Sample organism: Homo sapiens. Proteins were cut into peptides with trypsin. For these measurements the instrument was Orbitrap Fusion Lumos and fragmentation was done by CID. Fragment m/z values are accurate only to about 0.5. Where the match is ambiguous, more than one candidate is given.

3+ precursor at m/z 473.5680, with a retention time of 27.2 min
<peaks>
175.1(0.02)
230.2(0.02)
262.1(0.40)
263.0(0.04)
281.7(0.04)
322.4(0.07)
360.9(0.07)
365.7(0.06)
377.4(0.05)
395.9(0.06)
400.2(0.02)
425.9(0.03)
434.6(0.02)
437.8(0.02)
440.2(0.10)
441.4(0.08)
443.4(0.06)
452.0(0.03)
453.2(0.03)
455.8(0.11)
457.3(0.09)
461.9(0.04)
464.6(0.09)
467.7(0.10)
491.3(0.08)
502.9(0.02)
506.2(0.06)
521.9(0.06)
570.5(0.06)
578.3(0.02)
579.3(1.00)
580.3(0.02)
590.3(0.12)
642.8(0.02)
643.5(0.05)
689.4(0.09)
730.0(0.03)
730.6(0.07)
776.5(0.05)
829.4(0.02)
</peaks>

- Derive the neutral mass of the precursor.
  In daltons, 1417.682, from (m/z − 1.00728) × 3.

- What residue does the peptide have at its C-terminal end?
  Arginine (R).

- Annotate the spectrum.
  175.1: y1 | 262.1: y2 | 377.4: y3 | 506.2: y4 | 643.5: y5 | 322.4: y5++ | 365.7: y6++ | 829.4: y7 | 464.6: y8++ | 491.3: b2 | 590.3: b3 | 689.4: b4 | 776.5: b5 | 457.3: b6++ | 521.9: b7++ | 579.3: b8++ | 455.8: y8-H2O++ | 467.7: precursor-H2O+++

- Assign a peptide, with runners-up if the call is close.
  (+229.16)-TC(+57.02)VVSHEDSR
Probability correct: 0.99